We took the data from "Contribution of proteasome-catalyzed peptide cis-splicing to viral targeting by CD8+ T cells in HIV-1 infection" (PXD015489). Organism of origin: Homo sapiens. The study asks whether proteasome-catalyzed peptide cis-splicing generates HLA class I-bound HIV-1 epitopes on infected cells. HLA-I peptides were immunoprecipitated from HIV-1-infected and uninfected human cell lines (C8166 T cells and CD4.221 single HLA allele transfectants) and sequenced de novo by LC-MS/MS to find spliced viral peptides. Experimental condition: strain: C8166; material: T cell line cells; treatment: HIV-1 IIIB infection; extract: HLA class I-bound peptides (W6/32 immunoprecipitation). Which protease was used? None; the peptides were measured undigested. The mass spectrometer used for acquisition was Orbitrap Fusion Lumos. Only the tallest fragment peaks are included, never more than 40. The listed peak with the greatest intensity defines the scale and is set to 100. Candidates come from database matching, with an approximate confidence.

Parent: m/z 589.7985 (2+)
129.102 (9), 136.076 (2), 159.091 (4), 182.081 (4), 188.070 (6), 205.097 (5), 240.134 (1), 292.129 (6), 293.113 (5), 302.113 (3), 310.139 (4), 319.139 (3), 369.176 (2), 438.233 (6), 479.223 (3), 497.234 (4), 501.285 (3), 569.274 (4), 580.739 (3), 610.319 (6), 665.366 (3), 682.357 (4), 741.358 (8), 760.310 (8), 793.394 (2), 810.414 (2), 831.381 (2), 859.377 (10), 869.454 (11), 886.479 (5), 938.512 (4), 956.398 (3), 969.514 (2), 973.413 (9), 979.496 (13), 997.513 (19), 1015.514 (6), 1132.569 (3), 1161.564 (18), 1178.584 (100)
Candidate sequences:
#1 [-17.0265]-QEKQLMKQY (high)
Species: Homo sapiens
Measured neutral mass: 1177.582 Da
Matched peaks:
136.08	imm(Y)
182.08	y1
292.13	y2-H2O
293.11	y2-NH3
310.14	y2
369.18	b3
438.23	y3
479.22	b4-H2O
497.23	b4
501.29	KQLM internal
569.27	y4
610.32	b5
682.36	y5
741.36	b6
793.39	y6-NH3
810.41	y6
869.45	b7
938.51	y7
969.51	a8
979.50	b8-H2O
997.51	b8
1178.58	precursor